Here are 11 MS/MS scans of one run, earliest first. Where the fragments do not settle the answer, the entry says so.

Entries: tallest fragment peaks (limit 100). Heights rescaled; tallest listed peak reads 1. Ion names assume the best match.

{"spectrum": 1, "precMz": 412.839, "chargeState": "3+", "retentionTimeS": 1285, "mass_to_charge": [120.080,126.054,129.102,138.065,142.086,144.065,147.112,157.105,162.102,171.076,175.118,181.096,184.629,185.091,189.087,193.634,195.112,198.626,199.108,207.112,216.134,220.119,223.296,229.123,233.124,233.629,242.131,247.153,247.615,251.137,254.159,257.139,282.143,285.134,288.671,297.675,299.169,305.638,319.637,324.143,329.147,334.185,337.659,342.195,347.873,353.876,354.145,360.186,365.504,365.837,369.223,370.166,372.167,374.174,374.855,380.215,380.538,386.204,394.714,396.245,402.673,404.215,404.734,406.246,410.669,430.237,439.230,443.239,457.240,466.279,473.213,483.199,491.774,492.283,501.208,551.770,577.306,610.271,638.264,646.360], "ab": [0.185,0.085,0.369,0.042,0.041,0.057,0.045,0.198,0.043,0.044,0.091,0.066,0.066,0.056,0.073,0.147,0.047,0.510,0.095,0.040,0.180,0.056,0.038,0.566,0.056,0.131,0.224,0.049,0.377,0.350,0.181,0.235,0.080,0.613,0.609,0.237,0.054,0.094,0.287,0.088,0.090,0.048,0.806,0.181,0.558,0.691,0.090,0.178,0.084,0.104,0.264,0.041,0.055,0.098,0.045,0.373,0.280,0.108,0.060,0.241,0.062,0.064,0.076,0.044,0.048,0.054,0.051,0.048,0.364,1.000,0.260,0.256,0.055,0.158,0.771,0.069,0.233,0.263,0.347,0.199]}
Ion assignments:
147.112: y1
285.134: b2
372.167: b3
501.208: b4
638.264: b5
319.637: b5++
129.102: y1-H2O
216.134: y2-H2O
404.215: y4-H3PO4
251.137: y5-H3PO4++
483.199: b4-H2O
402.673: b7-H3PO4++
257.139: a2
473.213: a4
610.271: a5
120.080: F immonium
Ranked matches:
1) HFSEHPS(ph)TSK (60%)
2) HFSEHPSTS(ph)K (30%)
3) HFSEHPST(ph)SK (10%)
The peaks do not settle the modification site.
Protein: 17S U2 SnRNP complex component HTATSF1 (HTATSF1, O43719) | Neutral mass: 1235.495 Da

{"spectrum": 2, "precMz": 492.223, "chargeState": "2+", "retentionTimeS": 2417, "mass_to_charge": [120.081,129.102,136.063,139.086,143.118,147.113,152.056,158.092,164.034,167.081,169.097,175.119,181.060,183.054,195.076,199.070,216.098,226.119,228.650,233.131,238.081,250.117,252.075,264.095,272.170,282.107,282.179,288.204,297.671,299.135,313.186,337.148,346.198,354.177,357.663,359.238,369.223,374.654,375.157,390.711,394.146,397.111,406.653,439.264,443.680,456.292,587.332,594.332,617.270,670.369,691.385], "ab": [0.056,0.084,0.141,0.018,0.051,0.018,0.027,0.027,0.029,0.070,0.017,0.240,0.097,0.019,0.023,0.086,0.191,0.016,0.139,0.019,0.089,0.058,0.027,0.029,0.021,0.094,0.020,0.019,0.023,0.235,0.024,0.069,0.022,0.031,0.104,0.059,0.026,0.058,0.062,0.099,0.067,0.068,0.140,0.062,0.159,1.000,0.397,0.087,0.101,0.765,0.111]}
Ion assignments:
175.119: y1
288.204: y2
359.238: y3
456.292: y4
228.650: y4++
587.332: y5
216.098: b2
397.111: b3
158.092: y1-NH3
439.264: y4-NH3
670.369: y6-H3PO4
199.070: b2-NH3
299.135: b3-H3PO4
169.097: int(PA)
282.179: int(PAL)
Ranked matches:
1) SQT(ph)MPALR (99%)
Modified residues: phosphorylation on T3 | Chemical formula: C37H67N12O15PS | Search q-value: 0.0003 | Protein: Dedicator of cytokinesis protein 11 (DOCK11, Q5JSL3) | Neutral mass: 982.431 Da | Residues whose order the peaks leave open: S1-Q2

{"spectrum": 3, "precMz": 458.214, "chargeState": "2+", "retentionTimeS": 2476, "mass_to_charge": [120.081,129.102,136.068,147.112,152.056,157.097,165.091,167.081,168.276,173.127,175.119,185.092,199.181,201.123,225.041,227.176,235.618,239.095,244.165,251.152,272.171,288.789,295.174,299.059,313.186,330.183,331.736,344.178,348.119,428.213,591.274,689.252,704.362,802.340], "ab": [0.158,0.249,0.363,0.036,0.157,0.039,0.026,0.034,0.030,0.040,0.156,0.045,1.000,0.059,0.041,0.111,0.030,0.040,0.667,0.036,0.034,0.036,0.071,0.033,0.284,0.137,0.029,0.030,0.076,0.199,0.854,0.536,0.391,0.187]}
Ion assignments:
147.112: y1
244.165: y2
689.252: y5
802.340: y6
227.176: b2
129.102: y1-H2O
313.186: y3-H3PO4
428.213: y4-H3PO4
591.274: y5-H3PO4
704.362: y6-H3PO4
199.181: a2
Ranked matches:
1) LLYDS(ph)PK (95%)
Modified residues: phosphorylation on S5 | Chemical formula: C39H63N8O15P | Protein: MAP kinase-activated protein kinase 3 (MAPKAPK3, Q16644) | Neutral mass: 914.413 Da | Residues whose order the peaks leave open: Y3-S5

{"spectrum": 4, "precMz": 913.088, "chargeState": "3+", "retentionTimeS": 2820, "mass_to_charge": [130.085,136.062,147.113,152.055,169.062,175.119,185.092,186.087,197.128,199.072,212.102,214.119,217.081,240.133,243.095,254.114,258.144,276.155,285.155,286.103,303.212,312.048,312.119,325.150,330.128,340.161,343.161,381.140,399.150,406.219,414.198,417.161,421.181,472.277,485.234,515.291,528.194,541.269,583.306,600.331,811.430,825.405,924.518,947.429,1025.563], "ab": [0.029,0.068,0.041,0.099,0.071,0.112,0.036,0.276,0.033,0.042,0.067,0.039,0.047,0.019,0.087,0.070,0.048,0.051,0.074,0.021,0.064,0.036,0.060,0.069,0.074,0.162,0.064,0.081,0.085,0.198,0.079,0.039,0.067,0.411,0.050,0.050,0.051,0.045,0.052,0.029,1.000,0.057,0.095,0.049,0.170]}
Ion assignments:
147.113: y1
276.155: y2
472.277: y4
600.331: y5
811.430: y7
406.219: y7++
924.518: y8
1025.563: y9
186.087: b2
285.155: b3
130.085: y1-NH3
258.144: y2-H2O
583.306: y5-NH3
169.062: b2-NH3
825.405: b8-H2O
197.128: int(PV)
199.072: int(SE-H2O)
212.102: int(PN)
217.081: int(SE)
312.119: int(EEA-H2O)
330.128: int(EEA)
340.161: int(PNQ)
417.161: int(SEEA)
Ranked matches:
1) GQVSQETLSEEASS(ph)QATLPNQPVEK (30%)
2) GQVSQETLSEEAS(ph)SQATLPNQPVEK (20%)
3) GQVS(ph)QETLSEEASSQATLPNQPVEK (15%)
4) GQVSQET(ph)LSEEASSQATLPNQPVEK (15%)
5) anything else (20%)
The peaks do not settle the modification site.
Neutral mass: 2736.242 Da

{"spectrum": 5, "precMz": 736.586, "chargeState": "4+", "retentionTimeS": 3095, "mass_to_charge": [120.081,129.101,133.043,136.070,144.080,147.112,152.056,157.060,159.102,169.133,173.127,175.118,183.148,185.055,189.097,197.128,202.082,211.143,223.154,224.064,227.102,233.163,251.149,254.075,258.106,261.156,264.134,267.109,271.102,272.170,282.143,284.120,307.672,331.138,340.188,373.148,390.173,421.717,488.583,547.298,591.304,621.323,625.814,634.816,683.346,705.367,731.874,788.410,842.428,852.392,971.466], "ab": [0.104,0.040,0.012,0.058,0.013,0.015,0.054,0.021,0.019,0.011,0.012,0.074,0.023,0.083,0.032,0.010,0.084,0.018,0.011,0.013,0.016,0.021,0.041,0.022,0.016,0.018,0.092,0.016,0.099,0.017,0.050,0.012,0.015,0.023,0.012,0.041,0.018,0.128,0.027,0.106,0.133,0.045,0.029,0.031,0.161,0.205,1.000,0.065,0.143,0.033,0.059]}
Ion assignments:
175.118: y1
547.298: y4
705.367: y6
842.428: y7
421.717: y7++
971.466: y8
591.304: y10++
634.816: y11++
683.346: y12++
731.874: y13++
788.410: y14++
202.082: b2
625.814: y11-H2O++
185.055: b2-NH3
271.102: b3-H3PO4
183.148: int(LP-CO)
211.143: int(LP)
223.154: int(HL-CO)
251.149: int(HL)
264.134: int(PPS-H2O)
267.109: int(EH)
282.143: int(PPS)
340.188: int(PLE)
621.323: int(PPSPLE)
120.081: F immonium
Ranked matches:
1) SNS(ph)FNSTFEHHLPPSPLEHGTPFQR (55%)
2) SNSFNS(ph)TFEHHLPPSPLEHGTPFQR (30%)
3) SNSFNST(ph)FEHHLPPSPLEHGTPFQR (15%)
The peaks do not settle the modification site.
Protein: Regulation of nuclear pre-mRNA domain-containing protein 2 (RPRD2, Q5VT52) | Neutral mass: 2942.315 Da

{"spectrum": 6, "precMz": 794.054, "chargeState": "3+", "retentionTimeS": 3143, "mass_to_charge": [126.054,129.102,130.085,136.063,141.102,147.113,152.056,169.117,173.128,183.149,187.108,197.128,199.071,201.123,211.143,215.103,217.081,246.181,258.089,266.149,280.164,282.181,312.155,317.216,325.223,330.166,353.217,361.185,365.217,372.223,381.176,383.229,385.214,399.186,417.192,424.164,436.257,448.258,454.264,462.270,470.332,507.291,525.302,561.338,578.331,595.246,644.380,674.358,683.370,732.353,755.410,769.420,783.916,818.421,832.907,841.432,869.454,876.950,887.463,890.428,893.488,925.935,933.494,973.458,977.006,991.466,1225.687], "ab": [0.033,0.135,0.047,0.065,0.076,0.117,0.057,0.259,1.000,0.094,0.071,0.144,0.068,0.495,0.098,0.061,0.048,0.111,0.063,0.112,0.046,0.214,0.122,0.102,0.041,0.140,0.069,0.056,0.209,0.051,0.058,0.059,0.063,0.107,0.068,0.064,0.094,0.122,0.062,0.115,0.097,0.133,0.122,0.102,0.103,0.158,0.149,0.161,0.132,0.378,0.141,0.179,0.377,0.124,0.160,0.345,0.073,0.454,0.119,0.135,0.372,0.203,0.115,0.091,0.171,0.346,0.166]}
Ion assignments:
147.113: y1
246.181: y2
317.216: y3
448.258: y4
644.380: y6
887.463: y8
1225.687: y11
832.907: y16++
890.428: y17++
925.935: y18++
201.123: b2
330.166: b3
417.192: b4
129.102: y1-H2O
130.085: y1-NH3
755.410: y7-NH3
869.454: y8-H2O
783.916: y16-H3PO4++
841.432: y17-H3PO4++
876.950: y18-H3PO4++
933.494: y19-H3PO4++
977.006: y20-H3PO4++
312.155: b3-H2O
399.186: b4-H2O
173.128: a2
183.149: int(PI-CO)
197.128: int(PV)
199.071: int(ES-H2O)
211.143: int(PI)
217.081: int(ES)
454.264: int(PIKD)
Ranked matches:
1) SLESLADGGSAS(ph)PIKDQPVMAVK (90%)
2) SLESLADGGS(ph)ASPIKDQPVMAVK (10%)
The peaks do not settle the modification site.
Modified residues: phosphorylation on S12 | Chemical formula: C98H167N26O38PS | Protein: Fanconi anemia group E protein (FANCE, Q9HB96) | Neutral mass: 2379.140 Da | Residues whose order the peaks leave open: S1-L2, G8-S12, P13-K15, D16-Q17, P18-V19

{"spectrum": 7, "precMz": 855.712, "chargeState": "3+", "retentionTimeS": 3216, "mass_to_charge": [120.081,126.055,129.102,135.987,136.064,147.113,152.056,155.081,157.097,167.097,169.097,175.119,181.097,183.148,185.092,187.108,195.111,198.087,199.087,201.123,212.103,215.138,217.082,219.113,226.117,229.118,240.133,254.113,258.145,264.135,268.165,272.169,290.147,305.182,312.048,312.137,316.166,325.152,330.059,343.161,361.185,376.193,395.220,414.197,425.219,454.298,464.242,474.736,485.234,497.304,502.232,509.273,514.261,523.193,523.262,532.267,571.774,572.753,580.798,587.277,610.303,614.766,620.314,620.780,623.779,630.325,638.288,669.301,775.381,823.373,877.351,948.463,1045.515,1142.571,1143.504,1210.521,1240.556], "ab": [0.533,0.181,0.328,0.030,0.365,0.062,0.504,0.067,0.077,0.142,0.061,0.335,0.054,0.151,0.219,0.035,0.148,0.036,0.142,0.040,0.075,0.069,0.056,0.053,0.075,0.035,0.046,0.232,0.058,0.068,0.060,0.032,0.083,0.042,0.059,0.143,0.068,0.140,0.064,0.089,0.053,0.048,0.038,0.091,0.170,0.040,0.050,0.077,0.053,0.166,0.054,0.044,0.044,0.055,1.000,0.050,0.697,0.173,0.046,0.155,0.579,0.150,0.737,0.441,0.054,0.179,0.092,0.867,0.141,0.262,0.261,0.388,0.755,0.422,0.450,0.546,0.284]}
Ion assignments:
175.119: y1
376.193: y3
610.303: y5
1143.504: y10
1240.556: y11
620.780: y11++
669.301: y12++
523.193: b4
948.463: y9-H3PO4
474.736: y9-H3PO4++
1045.515: y10-H3PO4
523.262: y10-H3PO4++
1142.571: y11-H3PO4
620.314: y12-H3PO4++
425.219: b4-H3PO4
877.351: b8-H2O
1210.521: b11-H2O
183.148: a2
157.097: int(SP-CO)
169.097: int(VS-H2O)
185.092: int(SP)
187.108: int(VS)
195.111: int(PP)
120.081: F immonium
Ranked matches:
1) IPMT(ph)PTSSFVSPPPPTAS(ph)PHSNR (50%)
2) IPMT(ph)PTSSFVSPPPPT(ph)ASPHSNR (20%)
3) anything else (30%)
The peaks do not settle the modification site.
Neutral mass: 2564.114 Da

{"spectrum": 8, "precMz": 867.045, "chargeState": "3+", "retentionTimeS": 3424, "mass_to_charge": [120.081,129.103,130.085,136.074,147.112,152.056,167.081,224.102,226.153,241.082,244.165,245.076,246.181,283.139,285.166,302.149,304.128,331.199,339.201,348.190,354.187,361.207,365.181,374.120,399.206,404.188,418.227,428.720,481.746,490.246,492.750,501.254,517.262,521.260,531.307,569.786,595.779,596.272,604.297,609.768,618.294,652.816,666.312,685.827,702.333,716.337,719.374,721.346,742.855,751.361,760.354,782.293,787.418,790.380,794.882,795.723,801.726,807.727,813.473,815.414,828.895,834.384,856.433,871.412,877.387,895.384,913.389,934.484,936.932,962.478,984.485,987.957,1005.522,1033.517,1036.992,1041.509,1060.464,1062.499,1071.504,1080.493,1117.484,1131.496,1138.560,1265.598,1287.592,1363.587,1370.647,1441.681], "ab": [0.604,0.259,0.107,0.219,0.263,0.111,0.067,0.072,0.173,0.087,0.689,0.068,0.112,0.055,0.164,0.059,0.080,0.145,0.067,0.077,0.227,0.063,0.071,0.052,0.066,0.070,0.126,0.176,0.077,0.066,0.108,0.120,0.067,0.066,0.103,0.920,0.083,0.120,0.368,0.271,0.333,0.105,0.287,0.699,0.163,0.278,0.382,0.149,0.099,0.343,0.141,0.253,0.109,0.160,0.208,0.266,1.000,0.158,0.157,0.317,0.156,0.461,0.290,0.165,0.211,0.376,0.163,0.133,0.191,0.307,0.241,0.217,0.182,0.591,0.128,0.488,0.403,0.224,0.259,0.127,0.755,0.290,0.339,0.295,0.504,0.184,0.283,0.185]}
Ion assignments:
147.112: y1
244.165: y2
331.199: y3
418.227: y4
531.307: y5
719.374: y7
856.433: y8
428.720: y8++
984.485: y10
492.750: y10++
1041.509: y11
521.260: y11++
1138.560: y12
569.786: y12++
285.166: b2
913.389: b8
1060.464: b9
1131.496: b10
129.103: y1-H2O
130.085: y1-NH3
226.153: y2-H2O
604.297: y13-H3PO4++
1370.647: y14-H3PO4
685.827: y14-H3PO4++
1441.681: y15-H3PO4
721.346: y15-H3PO4++
794.882: y16-H3PO4++
354.187: b3-H3PO4
501.254: b4-H3PO4
702.333: b7-H3PO4
782.293: b7-H2O
815.414: b8-H3PO4
895.384: b8-H2O
962.478: b9-H3PO4
481.746: b9-H3PO4++
1033.517: b10-H3PO4
517.262: b10-H3PO4++
1363.587: b12-H3PO4
834.384: precursor-H3PO4+++
283.139: int(PGGA)
348.190: int(SLF)
120.081: F immonium
136.074: Y immonium
Ranked matches:
1) RQS(ph)FGGSLFAYS(ph)PGGAHGMLSSPK (98%)
Modified residues: phosphorylation on S3 and phosphorylation on S12 | Chemical formula: C108H165N31O38P2S | Protein: AT-rich interactive domain-containing protein 3A (ARID3A, Q99856) | Neutral mass: 2598.113 Da | Residues whose order the peaks leave open: R1-Q2, S3-L8, Y11-S12, G15-A16, G18-M19

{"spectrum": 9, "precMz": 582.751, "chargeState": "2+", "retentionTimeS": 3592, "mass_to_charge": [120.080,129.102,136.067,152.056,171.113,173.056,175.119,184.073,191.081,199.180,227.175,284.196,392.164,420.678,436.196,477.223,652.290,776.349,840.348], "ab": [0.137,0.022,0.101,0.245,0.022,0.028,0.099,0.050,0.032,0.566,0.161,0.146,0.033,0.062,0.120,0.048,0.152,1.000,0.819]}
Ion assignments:
175.119: y1
436.196: y3
227.175: b2
284.196: b3
652.290: y5-H3PO4
392.164: y6-H3PO4++
840.348: y7-H3PO4
420.678: y7-H3PO4++
477.223: y8-H3PO4++
199.180: a2
171.113: int(LG)
120.080: F immonium
Ranked matches:
1) LLGMS(ph)FM(ox)NR (98%)
Modified residues: phosphorylation on S5 and oxidation on M7 | Chemical formula: C46H78N13O16PS2 | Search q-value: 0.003 | Protein: Leucyl-cystinyl aminopeptidase (LNPEP, Q9UIQ6) | Neutral mass: 1163.487 Da | Residues whose order the peaks leave open: M4-F6, M7-N8

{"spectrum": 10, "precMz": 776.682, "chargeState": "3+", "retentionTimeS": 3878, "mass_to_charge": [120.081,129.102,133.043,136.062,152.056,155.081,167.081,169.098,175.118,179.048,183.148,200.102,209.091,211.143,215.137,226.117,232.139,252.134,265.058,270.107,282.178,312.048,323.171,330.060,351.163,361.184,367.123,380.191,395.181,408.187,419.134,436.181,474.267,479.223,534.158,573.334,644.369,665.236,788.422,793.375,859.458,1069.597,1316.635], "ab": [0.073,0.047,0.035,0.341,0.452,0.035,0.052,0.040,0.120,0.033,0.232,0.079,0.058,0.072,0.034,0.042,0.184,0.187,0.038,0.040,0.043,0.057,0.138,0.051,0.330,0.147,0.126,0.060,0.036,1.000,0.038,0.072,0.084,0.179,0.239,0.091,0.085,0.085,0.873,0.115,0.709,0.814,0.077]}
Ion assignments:
175.118: y1
232.139: y2
361.184: y3
474.267: y4
573.334: y5
644.369: y6
788.422: y8
859.458: y9
1069.597: y11
793.375: y16++
209.091: b2
351.163: b4
408.187: b5
479.223: b6
252.134: a3
323.171: a4
380.191: a5
155.081: int(PG)
169.098: int(PA)
183.148: int(PL-CO)
200.102: int(AAG)
211.143: int(PL)
226.117: int(GAP)
265.058: int(PS(ph))
270.107: int(PGD)
282.178: int(PLA)
419.134: int(PS(ph)PG)
534.158: int(PS(ph)PGD)
133.043: C(cam) immonium
Ranked matches:
1) (pyro)-QPAAGAPS(ph)PGDSC(cam)PLAGSAVLEGR (95%)
Modified residues: cyclisation to pyroglutamate on the N-terminus, phosphorylation on S8 and carbamidomethylation on C13 | Chemical formula: C94H151N28O37PS | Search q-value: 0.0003 | Protein: Aryl hydrocarbon receptor repressor (AHRR, A9YTQ3) | Neutral mass: 2327.024 Da | Residues whose order the peaks leave open: Q1-P2, P7-S8, P9-C13, P14-L15, G17-S18

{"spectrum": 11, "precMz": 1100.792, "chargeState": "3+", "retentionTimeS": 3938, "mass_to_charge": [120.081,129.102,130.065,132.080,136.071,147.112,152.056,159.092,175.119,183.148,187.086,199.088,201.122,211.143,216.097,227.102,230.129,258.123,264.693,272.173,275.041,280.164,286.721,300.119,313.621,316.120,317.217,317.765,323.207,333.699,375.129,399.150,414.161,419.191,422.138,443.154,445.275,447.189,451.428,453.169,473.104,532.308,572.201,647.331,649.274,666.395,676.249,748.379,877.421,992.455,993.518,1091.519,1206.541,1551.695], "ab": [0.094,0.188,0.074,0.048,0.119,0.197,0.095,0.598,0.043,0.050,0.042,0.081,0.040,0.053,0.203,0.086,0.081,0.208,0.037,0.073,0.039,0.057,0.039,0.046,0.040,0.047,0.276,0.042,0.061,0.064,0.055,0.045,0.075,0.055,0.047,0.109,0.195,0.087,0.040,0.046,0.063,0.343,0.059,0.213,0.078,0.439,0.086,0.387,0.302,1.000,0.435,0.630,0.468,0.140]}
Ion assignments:
147.112: y1
317.217: y3
445.275: y5
532.308: y6
647.331: y7
748.379: y8
877.421: y9
992.455: y10
1091.519: y11
1206.541: y12
258.123: b2
649.274: b5
129.102: y1-H2O
230.129: a2
201.122: int(IS)
216.097: int(SQ)
120.081: F immonium
159.092: W immonium
Ranked matches:
1) WAYNNSDGGTAWISQES(ph)FDVDETDSGAGLK (35%)
2) WAYNNSDGGTAWIS(ph)QESFDVDETDSGAGLK (20%)
3) WAYNNS(ph)DGGTAWISQESFDVDETDSGAGLK (20%)
4) WAYNNSDGGT(ph)AWISQESFDVDETDSGAGLK (10%)
5) anything else (15%)
The peaks do not settle the modification site.
Protein: DNA fragmentation factor subunit alpha (DFFA, O00273) | Neutral mass: 3299.354 Da

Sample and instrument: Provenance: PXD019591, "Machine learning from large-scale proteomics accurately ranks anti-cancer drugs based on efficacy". The sample was prepared from Homo sapiens. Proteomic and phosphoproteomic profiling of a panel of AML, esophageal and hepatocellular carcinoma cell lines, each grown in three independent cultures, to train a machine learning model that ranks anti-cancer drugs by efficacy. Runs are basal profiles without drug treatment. Sample conditions: material: cancer cell line. The proteins had been digested by trypsin. Instrument = Q Exactive Plus.